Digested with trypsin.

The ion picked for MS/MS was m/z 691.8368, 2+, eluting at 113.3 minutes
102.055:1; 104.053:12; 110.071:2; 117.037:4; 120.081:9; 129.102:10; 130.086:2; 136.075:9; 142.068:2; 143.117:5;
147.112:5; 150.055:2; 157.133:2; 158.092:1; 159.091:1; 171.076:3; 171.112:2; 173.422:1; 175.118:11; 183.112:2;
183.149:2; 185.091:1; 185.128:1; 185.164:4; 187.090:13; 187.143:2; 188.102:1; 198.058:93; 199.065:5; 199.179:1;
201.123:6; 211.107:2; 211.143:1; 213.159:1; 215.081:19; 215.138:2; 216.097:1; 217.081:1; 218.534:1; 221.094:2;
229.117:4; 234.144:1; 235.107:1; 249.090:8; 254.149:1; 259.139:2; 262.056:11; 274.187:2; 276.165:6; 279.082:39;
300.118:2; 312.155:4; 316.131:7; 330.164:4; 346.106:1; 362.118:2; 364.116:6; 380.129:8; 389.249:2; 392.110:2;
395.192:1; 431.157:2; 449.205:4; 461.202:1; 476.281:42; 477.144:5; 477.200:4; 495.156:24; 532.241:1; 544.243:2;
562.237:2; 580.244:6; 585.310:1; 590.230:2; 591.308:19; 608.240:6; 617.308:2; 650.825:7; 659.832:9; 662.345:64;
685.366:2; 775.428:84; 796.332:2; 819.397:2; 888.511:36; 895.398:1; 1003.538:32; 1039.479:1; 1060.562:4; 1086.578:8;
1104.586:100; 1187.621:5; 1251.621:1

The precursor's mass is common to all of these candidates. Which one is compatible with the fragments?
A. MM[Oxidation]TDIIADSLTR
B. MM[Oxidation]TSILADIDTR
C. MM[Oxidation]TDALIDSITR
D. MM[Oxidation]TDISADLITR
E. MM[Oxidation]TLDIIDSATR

A - MM[Oxidation]TDIIADSLTR. In terms of matched b and y ions, the counts are 15 for A, 8 for B, 12 for C, 12 for D and 10 for E.

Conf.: highly likely, 95%
Alternative assignments: M[Oxidation]MTDIIADSLTR - less likely, 5%
Matched peaks for the leading candidate: 1104.59 [y10] | 775.43 [y7] | 662.35 [y6] | 476.28 [y4] | 279.08 [b2] | 888.51 [y8] | 1003.54 [y9] | 495.16 [b4] | 591.31 [y5] | 104.05 [Imm-M] | 175.12 [y1] | 659.83 [precursor-CH4SO²⁺] | 380.13 [b3] | 1086.58 [y10-H2O] | 249.09 [M[Oxidation]T internal] | 316.13 [b3-CH4SO] | 201.12 [SL internal] | 608.24 [b5] | 364.12 [M[Oxidation]TD internal] | 580.24 [a5] | 276.17 [y2] | 1187.62 [y11-CH4SO] | 477.14 [b4-H2O] | 477.20 [M[Oxidation]TDI internal] | 330.16 [TDI internal] | 229.12 [DI internal] | 312.16 [TDI-H2O internal] | 590.23 [b5-H2O] | 617.31 [y11-H2O²⁺] | 183.11 [SL-H2O internal] | 431.16 [b4-CH4SO] | 215.14 [LT internal] | 544.24 [b5-CH4SO] | 362.12 [b3-H2O] | 389.25 [y3] | 157.13 [IA-CO internal] | 259.14 [y2-NH3] | 221.09 [M[Oxidation]T-CO internal] | 187.14 [LT-CO internal] | 346.11 [M[Oxidation]TD-H2O internal] | 217.08 [TD internal] | 1251.62 [y11] | 185.13 [IA internal] | 158.09 [y1-NH3]